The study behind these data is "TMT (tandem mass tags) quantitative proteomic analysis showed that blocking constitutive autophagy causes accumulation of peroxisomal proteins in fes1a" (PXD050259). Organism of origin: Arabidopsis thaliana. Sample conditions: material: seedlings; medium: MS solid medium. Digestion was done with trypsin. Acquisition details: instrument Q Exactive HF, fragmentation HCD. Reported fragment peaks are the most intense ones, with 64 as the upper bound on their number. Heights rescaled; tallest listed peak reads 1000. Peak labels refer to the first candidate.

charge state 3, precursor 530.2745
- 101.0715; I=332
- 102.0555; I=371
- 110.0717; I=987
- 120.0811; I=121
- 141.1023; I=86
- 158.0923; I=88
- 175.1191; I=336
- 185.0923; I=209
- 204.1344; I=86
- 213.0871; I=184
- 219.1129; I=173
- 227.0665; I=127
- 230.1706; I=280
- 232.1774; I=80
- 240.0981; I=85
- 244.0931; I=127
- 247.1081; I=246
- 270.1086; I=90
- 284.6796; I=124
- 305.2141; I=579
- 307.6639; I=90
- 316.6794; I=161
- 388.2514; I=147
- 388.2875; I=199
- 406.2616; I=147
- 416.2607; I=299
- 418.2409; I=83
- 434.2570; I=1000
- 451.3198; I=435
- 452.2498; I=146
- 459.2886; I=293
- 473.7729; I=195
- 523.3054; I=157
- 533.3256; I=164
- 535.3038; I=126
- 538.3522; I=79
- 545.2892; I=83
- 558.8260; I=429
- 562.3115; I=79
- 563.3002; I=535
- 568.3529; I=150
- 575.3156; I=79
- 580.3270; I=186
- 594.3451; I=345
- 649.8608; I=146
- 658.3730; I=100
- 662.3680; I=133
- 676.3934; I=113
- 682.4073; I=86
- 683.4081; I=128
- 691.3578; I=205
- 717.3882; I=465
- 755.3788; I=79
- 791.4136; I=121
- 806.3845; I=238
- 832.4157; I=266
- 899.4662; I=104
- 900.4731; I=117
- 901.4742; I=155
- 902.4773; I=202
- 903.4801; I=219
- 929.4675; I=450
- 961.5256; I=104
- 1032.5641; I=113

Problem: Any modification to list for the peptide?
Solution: Yes, the peptide carries a TMTpro tag on the N-terminus and oxidation on M1.

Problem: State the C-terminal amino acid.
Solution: The residue is arginine (R).

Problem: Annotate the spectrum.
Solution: 110.07 [immonium H], 305.21 [tag ion], 717.39 [y_7], 929.47 [y_9], 102.06 [immonium E], 175.12 [y_1], 459.29 [b_2-CH4SO], 832.42 [y_8], 452.25 [b_1], 270.11 [internal PDG], 158.09 [y_1-NH3], 418.24 [y_4]

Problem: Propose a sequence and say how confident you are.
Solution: [TMTpro]-M[Oxidation]AHPDGELATAR
Match confidence: 99%

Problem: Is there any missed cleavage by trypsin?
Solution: It has none.